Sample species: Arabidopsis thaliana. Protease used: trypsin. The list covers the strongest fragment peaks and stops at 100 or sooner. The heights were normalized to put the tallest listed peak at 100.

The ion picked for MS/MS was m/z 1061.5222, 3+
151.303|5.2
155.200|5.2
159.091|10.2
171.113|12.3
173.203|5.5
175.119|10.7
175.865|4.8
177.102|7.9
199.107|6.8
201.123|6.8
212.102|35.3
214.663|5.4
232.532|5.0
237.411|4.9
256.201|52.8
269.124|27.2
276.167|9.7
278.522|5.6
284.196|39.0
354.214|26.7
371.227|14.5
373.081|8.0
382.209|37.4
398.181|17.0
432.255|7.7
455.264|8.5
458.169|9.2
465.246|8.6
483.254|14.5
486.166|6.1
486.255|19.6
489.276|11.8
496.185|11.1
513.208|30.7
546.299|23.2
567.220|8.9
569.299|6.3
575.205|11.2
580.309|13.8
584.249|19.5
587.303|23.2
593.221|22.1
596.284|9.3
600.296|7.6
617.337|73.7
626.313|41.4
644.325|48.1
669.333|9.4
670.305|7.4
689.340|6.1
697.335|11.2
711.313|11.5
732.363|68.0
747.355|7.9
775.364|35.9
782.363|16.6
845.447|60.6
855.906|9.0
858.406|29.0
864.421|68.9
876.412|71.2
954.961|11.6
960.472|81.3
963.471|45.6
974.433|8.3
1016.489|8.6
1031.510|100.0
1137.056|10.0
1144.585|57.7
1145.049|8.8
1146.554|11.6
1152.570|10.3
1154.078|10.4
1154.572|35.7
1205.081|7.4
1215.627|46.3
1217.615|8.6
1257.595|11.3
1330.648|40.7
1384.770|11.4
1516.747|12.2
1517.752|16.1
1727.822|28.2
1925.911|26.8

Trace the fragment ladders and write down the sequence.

The precursor at m/z 1061.5222, charge 3+, has a neutral mass of 3181.545 Da.

y-ion ladder, read starting at the C-terminus, from H2O plus a proton (19.018):
y1 175.119: +156.101 = R
y2 276.167: +101.048 = T
y ion 432.255: +156.088 = a gap (could be R, or G + V, in either order)
y ion 489.276: +57.021 = G
y ion 546.299: +57.023 = G
y ion 617.337: +71.038 = A
y ion 732.363: +115.026 = D
y ion 845.447: +113.084 = L/I
y ion 960.472: +115.025 = D
y ion 1031.510: +71.038 = A
y ion 1144.585: +113.075 = L/I
y ion 1215.627: +71.042 = A
y ion 1330.648: +115.021 = D
y ion 1516.747: +186.099 = W
MH+ - last y ion: 1665.81 = an unread stretch

The b series is read from the N-terminus and starts from a proton (1.007):
b1 171.113: +170.106 = L/I with the terminal +57.02
b2 284.196: +113.083 = L/I
b3 371.227: +87.031 = S
b4 486.255: +115.028 = D
b5 587.303: +101.048 = T
b6 644.325: +57.022 = G
b7 775.364: +131.039 = M
b8 876.412: +101.048 = T

b 876.412 plus y 1516.747 differs from the neutral mass plus two protons by 790.40 = an unread stretch

Combined: (cam)-LLSDTGMT<790.40>WDALADLDAGG<156.088>TR. These steps give only the mass of each gap. L is written for L/I.

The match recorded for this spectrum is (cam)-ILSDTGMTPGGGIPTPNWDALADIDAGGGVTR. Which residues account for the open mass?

Gap 790.40 -> PGGGIPTPN (790.397)
Gap 156.088 -> GV (156.090)
Total: 3181.535 Da calculated, 3181.545 Da from the precursor.

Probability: 0.90
Fragment annotation:
y1	175.119
y2	276.167
y4	432.255
y5	489.276
y6	546.299
y7	617.337
y8	732.363
y9	845.447
y10	960.472
y11	1031.510
y12	1144.585
y13	1215.627
y14	1330.648
y15	1516.747
y17	1727.822
y17 2+	864.421
y19 2+	963.471
y24 2+	1154.078
b1	171.113
b2	284.196
b3	371.227
b4	486.255
b5	587.303
b6	644.325
b7	775.364
b8	876.412
y17-NH3 2+	855.906
y19-NH3 2+	954.961
b6-H2O	626.313
b8-H2O	858.406
a2	256.201
TP internal	199.107
LS internal	201.123
PN internal	212.102
PGGG internal	269.124
PGGGI internal	382.209
PNW internal	398.181
PNWD internal	513.208
PNWDA internal	584.249
PTPNW internal	596.284
PTPNWD internal	711.313
imm(W)	159.091
y15 isotope	1517.752